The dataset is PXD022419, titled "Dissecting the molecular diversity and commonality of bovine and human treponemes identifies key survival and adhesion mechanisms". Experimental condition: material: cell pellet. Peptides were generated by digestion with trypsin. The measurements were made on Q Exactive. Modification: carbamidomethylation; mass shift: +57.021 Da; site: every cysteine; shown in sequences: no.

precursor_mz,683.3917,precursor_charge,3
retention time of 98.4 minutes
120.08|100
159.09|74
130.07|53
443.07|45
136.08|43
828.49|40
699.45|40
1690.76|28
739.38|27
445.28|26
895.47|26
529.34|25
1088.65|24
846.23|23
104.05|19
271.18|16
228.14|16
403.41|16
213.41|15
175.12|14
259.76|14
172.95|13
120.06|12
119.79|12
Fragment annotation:
imm(F) 120.08
imm(Y) 136.08
y1 175.12
b2 228.14
int(ALFI) 445.28
y4 529.34
y6 699.45
y7 828.49
y9 1088.65
Peptide call: LNTGYLNALFIEAVQILR, very likely, 90%
Modified residues: none; Molecular formula: C95H154N24O26; Mass error: +3.2 ppm; Matched intensity: 45%; Bonds covered: 6 of 17; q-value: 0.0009; Protein match: TPR repeat-containing protein TP_0095 (FUT82_03915, A0A0B7GRR9); Precursor neutral mass: 2047.153 Da